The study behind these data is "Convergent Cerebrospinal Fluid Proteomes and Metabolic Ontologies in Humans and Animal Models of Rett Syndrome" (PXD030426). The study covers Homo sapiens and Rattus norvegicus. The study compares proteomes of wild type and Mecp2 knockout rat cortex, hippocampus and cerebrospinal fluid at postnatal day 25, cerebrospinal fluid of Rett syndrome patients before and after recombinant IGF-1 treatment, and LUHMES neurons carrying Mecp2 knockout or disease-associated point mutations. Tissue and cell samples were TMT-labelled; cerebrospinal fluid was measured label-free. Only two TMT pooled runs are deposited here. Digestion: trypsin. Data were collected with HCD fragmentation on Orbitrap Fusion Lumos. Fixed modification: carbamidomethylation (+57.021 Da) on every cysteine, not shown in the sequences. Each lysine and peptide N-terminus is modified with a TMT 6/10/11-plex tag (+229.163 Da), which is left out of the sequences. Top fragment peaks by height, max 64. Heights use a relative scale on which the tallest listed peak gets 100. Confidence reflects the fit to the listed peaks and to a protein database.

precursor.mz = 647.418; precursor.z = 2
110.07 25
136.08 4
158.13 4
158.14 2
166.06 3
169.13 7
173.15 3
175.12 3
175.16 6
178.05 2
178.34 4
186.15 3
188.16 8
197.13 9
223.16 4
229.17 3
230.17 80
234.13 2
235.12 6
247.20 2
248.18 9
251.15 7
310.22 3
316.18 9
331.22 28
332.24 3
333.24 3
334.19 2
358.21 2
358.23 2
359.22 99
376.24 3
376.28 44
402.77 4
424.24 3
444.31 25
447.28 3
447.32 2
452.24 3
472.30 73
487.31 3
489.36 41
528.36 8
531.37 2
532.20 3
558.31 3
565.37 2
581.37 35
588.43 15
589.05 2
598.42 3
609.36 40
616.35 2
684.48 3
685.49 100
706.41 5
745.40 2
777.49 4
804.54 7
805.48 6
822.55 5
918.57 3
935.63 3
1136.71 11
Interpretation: ELHPVLK - secure, 99%
Mods: only the fixed ones | Bonds covered: 6 of 6 | Protein match: Filaggrin-2 (FLG2, Q5D862) | Species: Homo sapiens | Order not fixed by the main ion series: none
Ion assignments: y1 = 376.28; y2 = 489.36; y3 = 588.43; y4 = 685.49; y5 = 822.55; y6 = 935.63; b1 = 359.22; b2 = 472.30; b3 = 609.36; b4 = 706.41; b5 = 805.48; b6 = 918.57; a1 = 331.22; a2 = 444.31; a3 = 581.37; a5 = 777.49; PV-CO internal = 169.13; PV internal = 197.13; LH-CO internal = 223.16; HP internal = 235.12; LH internal = 251.15; PVL internal = 310.22; HPV internal = 334.19; LHPV internal = 447.28; H immonium = 110.07; cleaved tag = 230.17